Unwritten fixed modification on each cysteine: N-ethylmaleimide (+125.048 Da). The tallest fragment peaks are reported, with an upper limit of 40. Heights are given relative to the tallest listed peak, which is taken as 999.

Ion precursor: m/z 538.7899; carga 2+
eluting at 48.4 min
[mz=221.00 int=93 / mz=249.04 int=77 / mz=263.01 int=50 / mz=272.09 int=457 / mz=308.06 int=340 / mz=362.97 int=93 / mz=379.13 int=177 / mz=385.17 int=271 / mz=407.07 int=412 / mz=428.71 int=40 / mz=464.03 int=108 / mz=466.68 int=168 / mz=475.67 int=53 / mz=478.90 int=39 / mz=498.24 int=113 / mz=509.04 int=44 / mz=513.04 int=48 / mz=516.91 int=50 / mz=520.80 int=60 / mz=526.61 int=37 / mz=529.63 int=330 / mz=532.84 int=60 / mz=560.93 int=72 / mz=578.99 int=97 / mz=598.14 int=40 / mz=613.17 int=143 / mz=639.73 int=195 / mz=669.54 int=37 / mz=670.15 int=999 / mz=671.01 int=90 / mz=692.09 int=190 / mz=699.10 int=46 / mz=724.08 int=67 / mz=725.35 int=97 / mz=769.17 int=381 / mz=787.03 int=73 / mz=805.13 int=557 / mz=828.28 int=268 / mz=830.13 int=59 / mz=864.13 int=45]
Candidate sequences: {"SGYVGN[Deamidated]IIPR": "near certain, 99%"}
PTMs: deamidation on N6; Chemical formula: C48H77N13O15; Error: -0.9 ppm; Intensity explained: 75%; Cleavages seen: 7 of 9; Measured neutral mass: 1075.565 Da; Residues whose order the peaks leave open: S1-G2, P9-R10
Explained peaks:
[mz=221.00 int=93 <none> / mz=249.04 int=77 <none> / mz=263.01 int=50 <none> / mz=272.09 int=457 <y2> / mz=308.06 int=340 <b3> / mz=362.97 int=93 <none> / mz=379.13 int=177 <a4> / mz=385.17 int=271 <y3> / mz=407.07 int=412 <b4> / mz=428.71 int=40 <none> / mz=464.03 int=108 <b5> / mz=466.68 int=168 <y8++> / mz=475.67 int=53 <none> / mz=478.90 int=39 <none> / mz=498.24 int=113 <y4> / mz=509.04 int=44 <none> / mz=513.04 int=48 <none> / mz=516.91 int=50 <none> / mz=520.80 int=60 <none> / mz=526.61 int=37 <none> / mz=529.63 int=330 <precursor-H2O++> / mz=532.84 int=60 <none> / mz=560.93 int=72 <b6-H2O> / mz=578.99 int=97 <b6> / mz=598.14 int=40 <none> / mz=613.17 int=143 <y5> / mz=639.73 int=195 <none> / mz=669.54 int=37 <none> / mz=670.15 int=999 <y6> / mz=671.01 int=90 <y6 isotope> / mz=692.09 int=190 <b7> / mz=699.10 int=46 <none> / mz=724.08 int=67 <none> / mz=725.35 int=97 <none> / mz=769.17 int=381 <y7> / mz=787.03 int=73 <none> / mz=805.13 int=557 <b8> / mz=828.28 int=268 <none> / mz=830.13 int=59 <none> / mz=864.13 int=45 <none>]

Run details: The proteins had been digested by trypsin. Run on Orbitrap Fusion Lumos, fragmented with CID. Low-resolution MS/MS; allow 0.5 m/z on fragment masses.